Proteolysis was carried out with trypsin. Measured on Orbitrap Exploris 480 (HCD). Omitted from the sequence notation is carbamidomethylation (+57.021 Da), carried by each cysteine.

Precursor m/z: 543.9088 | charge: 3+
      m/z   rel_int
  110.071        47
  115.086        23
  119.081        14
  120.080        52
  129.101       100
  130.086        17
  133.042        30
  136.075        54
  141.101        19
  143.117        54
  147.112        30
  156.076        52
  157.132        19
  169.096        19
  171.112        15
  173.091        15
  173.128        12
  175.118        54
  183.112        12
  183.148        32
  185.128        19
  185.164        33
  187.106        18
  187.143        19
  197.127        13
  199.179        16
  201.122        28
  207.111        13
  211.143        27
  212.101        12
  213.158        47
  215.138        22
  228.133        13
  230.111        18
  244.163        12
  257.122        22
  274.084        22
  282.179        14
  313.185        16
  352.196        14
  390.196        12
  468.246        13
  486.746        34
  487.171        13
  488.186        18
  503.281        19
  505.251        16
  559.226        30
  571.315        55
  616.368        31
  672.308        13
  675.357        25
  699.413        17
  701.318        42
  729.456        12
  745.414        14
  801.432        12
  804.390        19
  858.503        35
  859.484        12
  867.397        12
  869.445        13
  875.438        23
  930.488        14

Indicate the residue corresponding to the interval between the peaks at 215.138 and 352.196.
Between the peaks lies a gap of 137.058, matching histidine (H), for which the residue mass is 137.059.

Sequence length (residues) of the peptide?
It has 14 residues.

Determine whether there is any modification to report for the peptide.
Modifications to report: none.

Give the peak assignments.
110.071  H immonium
120.080  F immonium
133.042  C(cam) immonium
156.076  y1
187.143  a2
197.127  b2-H2O
215.138  b2
257.122  y2
352.196  b3
488.186  y4
559.226  y5
672.308  y6
701.318  b6

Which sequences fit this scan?
TIHSFDPCLACATH (prob. 0.99)

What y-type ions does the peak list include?
y1, y2, y4, y5 and y6.

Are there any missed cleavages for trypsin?
No missed cleavages.

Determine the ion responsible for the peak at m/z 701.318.
The annotation at m/z 701.318 is b6, which stands for the first 6 residues (TIHSFD), charge 1+.

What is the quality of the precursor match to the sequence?
Using the theoretical m/z of 543.9098, one obtains an error of -1.8 ppm.